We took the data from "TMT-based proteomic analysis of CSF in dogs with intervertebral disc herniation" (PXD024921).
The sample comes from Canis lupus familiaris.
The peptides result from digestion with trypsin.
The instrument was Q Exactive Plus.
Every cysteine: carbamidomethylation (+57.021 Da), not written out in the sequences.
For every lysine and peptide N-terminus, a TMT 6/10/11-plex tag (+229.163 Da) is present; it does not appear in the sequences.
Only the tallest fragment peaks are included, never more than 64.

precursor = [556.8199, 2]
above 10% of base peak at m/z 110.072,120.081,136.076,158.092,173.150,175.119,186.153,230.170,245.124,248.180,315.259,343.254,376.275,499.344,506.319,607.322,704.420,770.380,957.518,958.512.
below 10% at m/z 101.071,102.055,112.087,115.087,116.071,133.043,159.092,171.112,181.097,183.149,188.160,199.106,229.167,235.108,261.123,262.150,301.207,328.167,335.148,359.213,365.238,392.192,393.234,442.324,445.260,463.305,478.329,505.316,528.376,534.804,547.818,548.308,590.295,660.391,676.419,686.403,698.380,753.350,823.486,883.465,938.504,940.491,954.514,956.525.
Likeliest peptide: LYPTFSR
Match probability: 98%
Modified residues: only the fixed ones | Molecular formula: C50[13C]4H82N11[15N]O13 | Theoretical neutral mass: 1111.6229 Da | Explained intensity: 54% | Bonds covered: 5 of 6 | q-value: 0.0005 | Protein match: Phosphatidylinositol-glycan-specific phospholipase D (GPLD1, A0A8P0PCS1) | Taxon: Canis lupus | Precursor neutral mass: 1111.625 Da
Fragment annotation: 112.09 is imm. R-17; 120.08 is imm. F; 136.08 is imm. Y; 158.09 is y1-17; 175.12 is y1; 230.17 is intact tag; 245.12 is y2-17; 262.15 is y2; 315.26 is a1; 343.25 is b1; 392.19 is y3-17; 478.33 is a2; 506.32 is b2; 547.82 is prec-18^2; 548.31 is prec-17^2; 590.30 is y5-17; 607.32 is y5; 676.42 is a4; 686.40 is b4-18; 704.42 is b4; 753.35 is y6-17; 770.38 is y6; 938.50 is b6